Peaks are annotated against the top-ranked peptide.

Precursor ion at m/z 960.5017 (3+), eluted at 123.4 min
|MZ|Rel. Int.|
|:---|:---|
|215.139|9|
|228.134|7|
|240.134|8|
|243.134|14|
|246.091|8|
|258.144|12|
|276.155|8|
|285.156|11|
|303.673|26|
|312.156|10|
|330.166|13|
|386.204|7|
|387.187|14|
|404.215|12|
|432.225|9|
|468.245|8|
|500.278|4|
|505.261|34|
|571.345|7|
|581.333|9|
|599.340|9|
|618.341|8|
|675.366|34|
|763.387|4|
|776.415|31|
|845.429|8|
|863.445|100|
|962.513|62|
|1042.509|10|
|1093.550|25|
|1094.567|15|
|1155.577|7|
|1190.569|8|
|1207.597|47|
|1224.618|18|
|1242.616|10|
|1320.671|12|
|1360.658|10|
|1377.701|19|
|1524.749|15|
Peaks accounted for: 276.155 y(2)+ +EK, 404.215 y(3)+ +Q, 505.261 y(4)+ +T, 618.341 y(5)+ +L, 675.366 y(6)+ +G, 776.415 y(7)+ +T, 863.445 y(8)+ +S, 432.225 y(8)++, 962.513 y(9)+ +V, 1093.550 y(10)+ +M, 1207.597 y(11)+ +N, 1320.671 y(12)+ +L, 1377.701 y(13)+ +G, 1524.749 y(14)+ +F, 243.134 b(2)+ +LE, 330.166 b(3)+ +S, 500.278 b(5)+ +LG, 599.340 b(6)+ +V, 1042.509 b(11)+, 1242.616 b(13)+ +IS, 258.144 y(2)-H2O+, 386.204 y(3)-H2O+, 387.187 y(3)-NH3+, 845.429 y(8)-H2O+, 1190.569 y(11)-NH3+, 1360.658 y(13)-NH3+, 312.156 b(3)-H2O+, 581.333 b(6)-H2O+, 1224.618 b(13)-H2O+, 215.139 a(2)+, 571.345 a(6)+, 228.134 int VQ, 246.091 int NM, 285.156 int GVQ
ID: LESLGVQGSNGISIFGLNMVSTGLTQEK - 0.99
PTMs: none | Monoisotopic mass: 2878.4746 Da | Error: +3.0 ppm | Intensity explained: 90% | Bonds covered: 19 of 27 | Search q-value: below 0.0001 | Precursor neutral mass: 2878.483 Da | Order not fixed by the main ion series: L1-E2, L4-G5, Q7-G11, I12-S13, E27-K28

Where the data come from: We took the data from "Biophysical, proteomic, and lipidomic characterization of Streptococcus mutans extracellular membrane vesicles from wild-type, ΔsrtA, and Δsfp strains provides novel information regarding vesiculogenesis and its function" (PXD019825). Sample origin: Streptococcus mutans serotype C. Conditions of this sample: material: cytoplasmic membrane; medium: Terleckyj defined medium; genotype: wild type. Digested with trypsin. The data come from Q Exactive HF.